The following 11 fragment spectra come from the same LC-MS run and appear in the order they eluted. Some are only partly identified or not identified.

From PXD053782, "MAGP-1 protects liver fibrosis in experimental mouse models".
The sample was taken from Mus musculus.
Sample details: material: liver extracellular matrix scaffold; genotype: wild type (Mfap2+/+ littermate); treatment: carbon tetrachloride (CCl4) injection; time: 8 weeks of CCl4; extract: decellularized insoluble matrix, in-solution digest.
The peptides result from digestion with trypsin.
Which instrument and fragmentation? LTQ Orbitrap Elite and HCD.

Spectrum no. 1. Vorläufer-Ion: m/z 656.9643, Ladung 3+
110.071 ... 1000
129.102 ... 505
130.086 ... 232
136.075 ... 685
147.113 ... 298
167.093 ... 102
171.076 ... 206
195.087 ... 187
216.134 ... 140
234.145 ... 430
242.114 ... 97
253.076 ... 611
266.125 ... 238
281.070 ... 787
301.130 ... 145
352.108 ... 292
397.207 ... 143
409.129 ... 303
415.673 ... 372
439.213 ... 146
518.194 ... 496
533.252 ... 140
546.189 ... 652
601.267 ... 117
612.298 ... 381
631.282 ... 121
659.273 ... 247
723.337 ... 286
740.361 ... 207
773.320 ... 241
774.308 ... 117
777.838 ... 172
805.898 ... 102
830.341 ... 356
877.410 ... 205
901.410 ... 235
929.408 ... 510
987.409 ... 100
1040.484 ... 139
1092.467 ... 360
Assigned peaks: 147.113 is y1; 234.145 is y2; 397.207 is y3; 612.298 is y6; 740.361 is y7; 877.410 is y8; 439.213 is y8++; 1040.484 is y9; 281.070 is b2; 352.108 is b3; 409.129 is b4; 546.189 is b5; 659.273 is b6; 773.320 is b7; 830.341 is b8; 415.673 is b8++; 929.408 is b9; 1092.467 is b10; 129.102 is y1-H2O; 130.086 is y1-NH3; 216.134 is y2-H2O; 723.337 is y7-NH3; 777.838 is b15-H2O++; 253.076 is a2; 518.194 is a5; 631.282 is a6; 901.410 is a9; 167.093 is internal-GH-CO; 195.087 is internal-GH; 266.125 is internal-HQ; 301.130 is internal-YH; 110.071 is imm(H); 136.075 is imm(Y)
Candidate peptides:
1) C[+39.9949]HAGHLNGVYHQGGTYSK: 75%
Neutral mass: 1967.871 Da

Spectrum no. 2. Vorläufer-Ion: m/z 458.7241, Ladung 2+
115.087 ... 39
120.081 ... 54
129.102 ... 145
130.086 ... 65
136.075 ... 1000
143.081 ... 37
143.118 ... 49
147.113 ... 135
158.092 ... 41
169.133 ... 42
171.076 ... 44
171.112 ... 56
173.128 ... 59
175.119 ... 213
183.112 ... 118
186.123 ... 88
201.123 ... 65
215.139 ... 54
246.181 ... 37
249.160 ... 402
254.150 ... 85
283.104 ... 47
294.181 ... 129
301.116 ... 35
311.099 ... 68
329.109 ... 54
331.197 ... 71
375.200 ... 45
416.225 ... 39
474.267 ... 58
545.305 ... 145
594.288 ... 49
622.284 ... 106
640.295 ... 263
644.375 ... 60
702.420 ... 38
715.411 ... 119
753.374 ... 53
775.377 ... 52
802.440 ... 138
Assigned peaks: 147.113 is y1; 294.181 is y2; 640.295 is y6; 753.374 is y7; 129.102 is y1-H2O; 130.086 is y1-NH3; 622.284 is y6-H2O; 249.160 is a2; 120.081 is imm(F); 136.075 is imm(Y)
Candidate peptides:
1) YIS[+27.9949]GSSFK: 30%
2) YISGS[+27.9949]SFK: 30%
3) YISGSS[+27.9949]FK: 30%
Same sequence; the site is what is uncertain.
Neutral mass: 915.434 Da

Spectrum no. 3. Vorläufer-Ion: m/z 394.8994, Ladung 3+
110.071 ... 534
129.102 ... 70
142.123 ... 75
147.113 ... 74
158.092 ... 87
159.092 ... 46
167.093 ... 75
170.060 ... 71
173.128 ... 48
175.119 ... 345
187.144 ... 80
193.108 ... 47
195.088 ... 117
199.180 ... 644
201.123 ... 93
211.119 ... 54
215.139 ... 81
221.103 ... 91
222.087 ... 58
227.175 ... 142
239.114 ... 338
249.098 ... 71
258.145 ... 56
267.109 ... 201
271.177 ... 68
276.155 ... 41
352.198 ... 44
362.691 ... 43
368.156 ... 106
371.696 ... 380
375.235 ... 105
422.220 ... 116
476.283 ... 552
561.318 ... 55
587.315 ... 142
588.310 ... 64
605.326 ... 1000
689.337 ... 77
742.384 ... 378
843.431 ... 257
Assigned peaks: 175.119 is y1; 375.235 is y3; 476.283 is y4; 605.326 is y5; 742.384 is y6; 371.696 is y6++; 843.431 is y7; 422.220 is y7++; 227.175 is b2; 158.092 is y1-NH3; 271.177 is y2-NH3; 587.315 is y5-H2O; 362.691 is y6-H2O++; 199.180 is a2; 173.128 is internal-SI-CO; 187.144 is internal-LT-CO; 201.123 is internal-SI; 211.119 is internal-TH-CO; 215.139 is internal-LT; 221.103 is internal-TH-H2O; 239.114 is internal-TH; 249.098 is internal-HE-H2O; 267.109 is internal-HE; 352.198 is internal-LTH; 368.156 is internal-THE; 110.071 is imm(H)
Candidate peptides:
1) LLLTHETSIR: 99%
Calculated monoisotopic mass: 1181.6768 Da; Precursor error: -0.4 ppm; Matched intensity: 87%; Neutral mass: 1181.676 Da; Termini: one end was not made by the enzyme; Stretches of unproven order: S8-I9

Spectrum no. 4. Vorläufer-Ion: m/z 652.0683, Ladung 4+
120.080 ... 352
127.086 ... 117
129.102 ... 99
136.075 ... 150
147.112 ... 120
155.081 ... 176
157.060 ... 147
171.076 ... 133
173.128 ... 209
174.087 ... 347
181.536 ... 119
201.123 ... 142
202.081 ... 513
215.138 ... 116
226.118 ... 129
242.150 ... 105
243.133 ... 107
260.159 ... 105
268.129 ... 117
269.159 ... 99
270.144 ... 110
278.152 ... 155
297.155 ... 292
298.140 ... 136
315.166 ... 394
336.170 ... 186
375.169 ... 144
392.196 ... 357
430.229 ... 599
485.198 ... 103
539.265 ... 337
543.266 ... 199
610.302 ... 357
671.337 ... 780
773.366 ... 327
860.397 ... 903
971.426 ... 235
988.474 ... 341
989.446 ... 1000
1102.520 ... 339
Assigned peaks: 147.112 is y1; 260.159 is y2; 430.229 is y4; 671.337 is y7; 336.170 is y7++; 988.474 is y10; 543.266 is y11++; 129.102 is y1-H2O; 242.150 is y2-H2O; 243.133 is y2-NH3; 485.198 is b6-H2O; 226.118 is internal-GPA; 268.129 is internal-GPP[+15.9949]; 375.169 is internal-GFP[+15.9949]G; 120.080 is imm(F)
Candidate peptides:
1) GSDGSVGPVGPAGPIGSAGPP[+15.9949]GFP[+15.9949]GAP[+15.9949]GP[+15.9949]K: 40%
Neutral mass: 2604.244 Da

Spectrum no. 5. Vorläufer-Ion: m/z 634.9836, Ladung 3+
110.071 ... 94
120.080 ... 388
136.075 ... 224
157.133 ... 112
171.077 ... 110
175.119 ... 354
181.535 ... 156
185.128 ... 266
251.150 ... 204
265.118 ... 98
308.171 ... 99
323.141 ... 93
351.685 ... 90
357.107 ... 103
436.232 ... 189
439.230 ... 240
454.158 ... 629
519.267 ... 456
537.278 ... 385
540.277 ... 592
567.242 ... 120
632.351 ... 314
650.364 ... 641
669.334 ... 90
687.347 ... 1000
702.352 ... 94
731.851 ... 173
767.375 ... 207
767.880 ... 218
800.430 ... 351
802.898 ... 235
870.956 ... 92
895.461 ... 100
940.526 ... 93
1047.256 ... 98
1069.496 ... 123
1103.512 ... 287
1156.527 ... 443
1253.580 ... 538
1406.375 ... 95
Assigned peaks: 175.119 is y1; 439.230 is y3; 540.277 is y4; 687.347 is y5; 800.430 is y6; 1069.496 is y9; 1156.527 is y10; 1253.580 is y11; 251.150 is b2; 308.171 is b3; 436.232 is b4; 537.278 is b5; 650.364 is b6; 1103.512 is b11; 669.334 is y5-H2O; 519.267 is b5-H2O; 632.351 is b6-H2O; 265.118 is internal-TY; 357.107 is internal-SDGN[-17.0265]; 454.158 is internal-PSDGN[-17.0265]; 567.242 is internal-PSDGN[-17.0265]I; 110.071 is imm(H); 120.080 is imm(F); 136.075 is imm(Y)
Candidate peptides:
1) IHGQTIPSDGN[-17.0265]IFTYTR: 70%
Neutral mass: 1901.929 Da

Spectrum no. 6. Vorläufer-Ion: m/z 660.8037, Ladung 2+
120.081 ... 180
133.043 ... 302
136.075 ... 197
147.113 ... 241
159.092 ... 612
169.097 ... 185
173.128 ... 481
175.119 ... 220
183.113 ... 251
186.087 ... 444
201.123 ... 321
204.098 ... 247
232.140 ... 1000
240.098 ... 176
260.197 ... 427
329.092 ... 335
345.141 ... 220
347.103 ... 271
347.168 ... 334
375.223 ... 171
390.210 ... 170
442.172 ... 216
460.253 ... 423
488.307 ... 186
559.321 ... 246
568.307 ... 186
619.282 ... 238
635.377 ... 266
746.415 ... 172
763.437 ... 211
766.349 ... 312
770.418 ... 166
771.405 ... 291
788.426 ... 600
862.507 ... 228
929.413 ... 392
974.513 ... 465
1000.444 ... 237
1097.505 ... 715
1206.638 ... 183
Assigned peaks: 175.119 is y1; 232.140 is y2; 347.168 is y3; 460.253 is y4; 559.321 is y5; 788.426 is y7; 974.513 is y8; 347.103 is b3; 770.418 is y7-H2O; 771.405 is y7-NH3; 329.092 is b3-H2O; 133.043 is imm(C(cam)); 159.092 is imm(W)
Candidate peptides:
1) [+27.9949]-GTC[+57.0215]WQTVIDGR: 80%
2) GT[+27.9949]C[+57.0215]WQTVIDGR: 5%
Same sequence; the site is what is uncertain.
Neutral mass: 1319.593 Da

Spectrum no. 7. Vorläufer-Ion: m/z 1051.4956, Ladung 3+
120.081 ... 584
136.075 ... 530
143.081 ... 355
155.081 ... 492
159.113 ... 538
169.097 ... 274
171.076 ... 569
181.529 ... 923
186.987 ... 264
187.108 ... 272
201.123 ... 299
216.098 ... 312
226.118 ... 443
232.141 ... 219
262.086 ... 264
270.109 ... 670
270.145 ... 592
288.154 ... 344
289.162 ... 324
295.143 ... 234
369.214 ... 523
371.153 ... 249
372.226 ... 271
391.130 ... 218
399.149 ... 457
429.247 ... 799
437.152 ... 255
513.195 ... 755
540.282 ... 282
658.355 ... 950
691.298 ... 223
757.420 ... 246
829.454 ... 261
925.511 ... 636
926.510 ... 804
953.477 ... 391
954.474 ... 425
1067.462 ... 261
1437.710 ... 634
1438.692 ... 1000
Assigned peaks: 372.226 is y3; 429.247 is y4; 658.355 is y6; 757.420 is y7; 925.511 is y9; 1437.710 is y14; 187.108 is b2; 288.154 is b3; 540.282 is y5-NH3; 169.097 is b2-H2O; 270.145 is b3-H2O; 369.214 is b4-H2O; 159.113 is a2; 270.109 is internal-PGD; 391.130 is internal-TC[+57.0215]E; 437.152 is internal-C[+57.0215]EF; 513.195 is internal-PGDEN; 120.081 is imm(F); 926.510 is y9 iso1
Candidate peptides:
1) SVTVTC[+57.0215]EFFESQAQVPGDENPAVTQGPQK as its M+2 isotope: 90%
Calculated monoisotopic mass: 3149.4612 Da; Matched intensity: 53%; Neutral mass: 3151.465 Da (M+2 peak); Stretches of unproven order: S1-V2, V4-V15, P16-N20, P21-A22, T24-Q25, P27-K29

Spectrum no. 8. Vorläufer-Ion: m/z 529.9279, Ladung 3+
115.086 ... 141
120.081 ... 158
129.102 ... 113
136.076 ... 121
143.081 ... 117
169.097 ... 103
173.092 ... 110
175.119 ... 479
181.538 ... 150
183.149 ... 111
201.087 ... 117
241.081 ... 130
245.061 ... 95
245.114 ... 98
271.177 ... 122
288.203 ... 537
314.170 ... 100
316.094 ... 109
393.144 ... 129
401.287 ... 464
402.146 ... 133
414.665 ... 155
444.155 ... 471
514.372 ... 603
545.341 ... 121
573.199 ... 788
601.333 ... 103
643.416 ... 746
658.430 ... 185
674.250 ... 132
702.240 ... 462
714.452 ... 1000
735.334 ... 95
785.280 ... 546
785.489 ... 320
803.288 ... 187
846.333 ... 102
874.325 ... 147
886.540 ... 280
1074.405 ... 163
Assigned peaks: 175.119 is y1; 288.203 is y2; 401.287 is y3; 514.372 is y4; 643.416 is y5; 714.452 is y6; 785.489 is y7; 886.540 is y8; 245.061 is b2; 316.094 is b3; 444.155 is b4; 573.199 is b5; 702.240 is b6; 803.288 is b7; 874.325 is b8; 1074.405 is b10; 271.177 is y2-NH3; 785.280 is b7-H2O; 674.250 is a6; 846.333 is a8; 115.086 is internal-AA-CO; 143.081 is internal-AA; 173.092 is internal-TA; 201.087 is internal-AE; 314.170 is internal-AEI
Candidate peptides:
1) M[+15.9949]D[-18.0106]AQEETAAEILLR: 90%
Calculated monoisotopic mass: 1586.7610 Da; Precursor error: +0.5 ppm; Matched intensity: 81%; Neutral mass: 1586.762 Da; Stretches of unproven order: M1-D2

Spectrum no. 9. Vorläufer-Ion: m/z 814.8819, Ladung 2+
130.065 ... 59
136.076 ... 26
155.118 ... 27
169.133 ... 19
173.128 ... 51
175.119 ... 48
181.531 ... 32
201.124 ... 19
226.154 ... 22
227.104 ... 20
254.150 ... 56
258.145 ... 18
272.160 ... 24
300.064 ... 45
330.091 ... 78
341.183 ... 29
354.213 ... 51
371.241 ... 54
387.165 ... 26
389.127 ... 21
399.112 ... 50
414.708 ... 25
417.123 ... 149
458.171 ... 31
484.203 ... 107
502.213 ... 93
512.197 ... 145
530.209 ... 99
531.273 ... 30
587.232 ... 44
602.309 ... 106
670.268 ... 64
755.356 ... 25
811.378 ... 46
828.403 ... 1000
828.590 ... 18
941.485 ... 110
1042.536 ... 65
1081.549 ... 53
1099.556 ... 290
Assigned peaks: 175.119 is y1; 371.241 is y3; 531.273 is y4; 602.309 is y5; 828.403 is y7; 414.708 is y7++; 941.485 is y8; 1042.536 is y9; 1099.556 is y10; 330.091 is b2; 417.123 is b3; 530.209 is b4; 587.232 is b5; 354.213 is y3-NH3; 811.378 is y7-NH3; 1081.549 is y10-H2O; 399.112 is b3-H2O; 512.197 is b4-H2O; 670.268 is b6-H2O; 389.127 is a3; 502.213 is a4; 173.128 is internal-SI-CO; 201.124 is internal-SI; 227.104 is internal-PE; 254.150 is internal-IGT-H2O; 258.145 is internal-SIG; 272.160 is internal-IGT; 458.171 is internal-PEAC[+57.0215]
Candidate peptides:
1) C[+39.9949]WSIGTIPEAC[+57.0215]PVR: 75%
Neutral mass: 1627.749 Da

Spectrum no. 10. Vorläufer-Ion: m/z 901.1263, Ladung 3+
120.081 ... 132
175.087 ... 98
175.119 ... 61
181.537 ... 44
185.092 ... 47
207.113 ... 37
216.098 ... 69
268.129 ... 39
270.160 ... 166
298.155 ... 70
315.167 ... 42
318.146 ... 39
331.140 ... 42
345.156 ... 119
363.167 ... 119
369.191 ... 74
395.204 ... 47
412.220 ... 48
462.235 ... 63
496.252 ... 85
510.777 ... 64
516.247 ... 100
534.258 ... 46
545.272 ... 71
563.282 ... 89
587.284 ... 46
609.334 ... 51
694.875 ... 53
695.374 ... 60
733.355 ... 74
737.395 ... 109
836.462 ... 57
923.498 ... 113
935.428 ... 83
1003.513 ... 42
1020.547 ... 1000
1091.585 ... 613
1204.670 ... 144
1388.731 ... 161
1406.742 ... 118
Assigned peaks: 175.119 is y1; 395.204 is y3; 496.252 is y4; 609.334 is y5; 737.395 is y6; 836.462 is y7; 923.498 is y8; 1020.547 is y9; 510.777 is y9++; 1091.585 is y10; 1204.670 is y11; 1406.742 is y12; 363.167 is b3; 462.235 is b4; 563.282 is b5; 1003.513 is y9-NH3; 1388.731 is y12-H2O; 694.875 is y12-H2O++; 345.156 is b3-H2O; 545.272 is b5-H2O; 207.113 is a2; 185.092 is internal-PS; 216.098 is internal-SQ; 315.167 is internal-SQV; 331.140 is internal-QW[+15.9949]; 412.220 is internal-PSVQ; 534.258 is internal-PTSFT; 120.081 is imm(F); 695.374 is y12-H2O++ iso1
Candidate peptides:
1) FSQVTPTSFTAQW[+15.9949]IAPSVQLTGYR: 80%
2) FSQVTP[+15.9949]TSFTAQWIAPSVQLTGYR: 5%
Same sequence; the site is what is uncertain.
Neutral mass: 2700.357 Da

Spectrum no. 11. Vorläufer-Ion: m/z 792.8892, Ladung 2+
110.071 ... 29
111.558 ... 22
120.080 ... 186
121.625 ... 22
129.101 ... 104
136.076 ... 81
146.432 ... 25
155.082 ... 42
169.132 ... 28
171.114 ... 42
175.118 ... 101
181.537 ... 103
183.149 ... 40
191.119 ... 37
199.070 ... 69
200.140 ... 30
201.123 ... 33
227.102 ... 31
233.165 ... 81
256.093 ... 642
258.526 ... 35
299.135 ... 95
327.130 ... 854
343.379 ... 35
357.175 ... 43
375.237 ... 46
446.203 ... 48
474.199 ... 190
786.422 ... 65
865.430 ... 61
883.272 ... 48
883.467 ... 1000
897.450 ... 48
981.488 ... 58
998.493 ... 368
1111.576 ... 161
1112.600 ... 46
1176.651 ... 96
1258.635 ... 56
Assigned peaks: 175.118 is y1; 375.237 is y3; 786.422 is y6; 883.467 is y7; 998.493 is y8; 1111.576 is y9; 1258.635 is y10; 199.070 is b2; 256.093 is b3; 327.130 is b4; 474.199 is b5; 299.135 is a4; 446.203 is a5; 201.123 is internal-LS; 120.080 is imm(F); 136.076 is imm(Y)
Candidate peptides:
1) TN[-17.0265]GAFIDPTFYLSR: 75%
Neutral mass: 1583.764 Da